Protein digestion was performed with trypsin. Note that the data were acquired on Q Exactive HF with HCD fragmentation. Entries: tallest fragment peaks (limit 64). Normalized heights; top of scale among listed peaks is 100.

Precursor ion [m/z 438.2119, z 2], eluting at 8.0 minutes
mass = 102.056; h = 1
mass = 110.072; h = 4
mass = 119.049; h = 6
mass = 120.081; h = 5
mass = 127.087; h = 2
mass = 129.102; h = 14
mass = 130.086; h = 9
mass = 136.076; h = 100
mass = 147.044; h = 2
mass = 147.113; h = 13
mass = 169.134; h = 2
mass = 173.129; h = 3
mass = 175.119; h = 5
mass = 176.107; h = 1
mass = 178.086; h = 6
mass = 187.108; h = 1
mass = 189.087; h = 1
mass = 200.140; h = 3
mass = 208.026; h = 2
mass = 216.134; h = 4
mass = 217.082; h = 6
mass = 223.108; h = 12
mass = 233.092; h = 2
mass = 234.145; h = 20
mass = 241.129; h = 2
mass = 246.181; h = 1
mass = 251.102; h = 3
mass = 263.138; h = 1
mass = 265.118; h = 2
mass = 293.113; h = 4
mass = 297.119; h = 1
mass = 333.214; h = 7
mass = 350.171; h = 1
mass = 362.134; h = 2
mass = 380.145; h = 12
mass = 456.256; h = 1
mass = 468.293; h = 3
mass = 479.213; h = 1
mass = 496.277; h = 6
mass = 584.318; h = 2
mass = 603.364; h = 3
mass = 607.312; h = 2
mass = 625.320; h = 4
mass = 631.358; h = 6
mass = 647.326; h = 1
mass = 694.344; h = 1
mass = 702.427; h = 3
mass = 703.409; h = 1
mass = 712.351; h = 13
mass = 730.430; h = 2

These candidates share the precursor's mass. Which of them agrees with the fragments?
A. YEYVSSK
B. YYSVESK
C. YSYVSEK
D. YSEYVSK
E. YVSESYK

YSEYVSK, listed as D.

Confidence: 99%
Ions assigned:
Imm-Y	136.076
y2	234.145
y1-H2O	129.102
y1	147.113
y6	712.351
b3	380.145
a2	223.108
y1-NH3	130.086
y3	333.214
internal SE	217.082
y4	496.277
y5	625.320
y2-H2O	216.134
internal EY	293.113
b2	251.102
b2-H2O	233.092
internal EY-CO	265.118
b3-H2O	362.134
y5-H2O	607.312
Imm-E	102.056
internal SEYV	479.213
internal YV	263.138
internal SE-CO	189.087
internal VS	187.108
y6-H2O	694.344
internal YVS	350.171